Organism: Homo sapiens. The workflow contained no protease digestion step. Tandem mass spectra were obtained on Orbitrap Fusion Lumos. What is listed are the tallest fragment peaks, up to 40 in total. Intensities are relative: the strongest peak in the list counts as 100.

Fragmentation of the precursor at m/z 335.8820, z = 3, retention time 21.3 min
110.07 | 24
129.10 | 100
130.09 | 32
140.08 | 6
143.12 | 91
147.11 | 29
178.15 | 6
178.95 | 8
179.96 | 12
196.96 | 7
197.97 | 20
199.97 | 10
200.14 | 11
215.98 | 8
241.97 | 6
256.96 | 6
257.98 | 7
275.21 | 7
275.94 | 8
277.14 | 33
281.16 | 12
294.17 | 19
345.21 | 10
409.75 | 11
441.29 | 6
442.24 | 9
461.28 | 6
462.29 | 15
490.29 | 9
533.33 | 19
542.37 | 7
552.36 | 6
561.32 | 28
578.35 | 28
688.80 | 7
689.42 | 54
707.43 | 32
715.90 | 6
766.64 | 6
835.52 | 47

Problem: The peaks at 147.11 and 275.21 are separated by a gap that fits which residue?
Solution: The residue matching the gap of 128.10 is lysine (K), residue mass 128.09.

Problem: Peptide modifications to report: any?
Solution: The answer is no.

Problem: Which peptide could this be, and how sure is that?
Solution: GIHRPVAKK
ID confidence: very strong, 99%

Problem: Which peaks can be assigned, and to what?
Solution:
- 147.11: y1+
- 275.21: y2+
- 542.37: y5+
- 835.52: y7+
- 561.32: b5+
- 281.16: b5++
- 129.10: y1-H2O+
- 130.09: y1-NH3+
- 409.75: y7-NH3++
- 143.12: a2+
- 533.33: a5+
- 490.29: int HRPV
- 110.07: imm(H)

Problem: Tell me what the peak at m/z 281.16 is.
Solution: m/z 281.16 corresponds to b5++, i.e. the first 5 residues (GIHRP), charge 2+.

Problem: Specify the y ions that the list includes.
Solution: y1, y2, y5 and y7.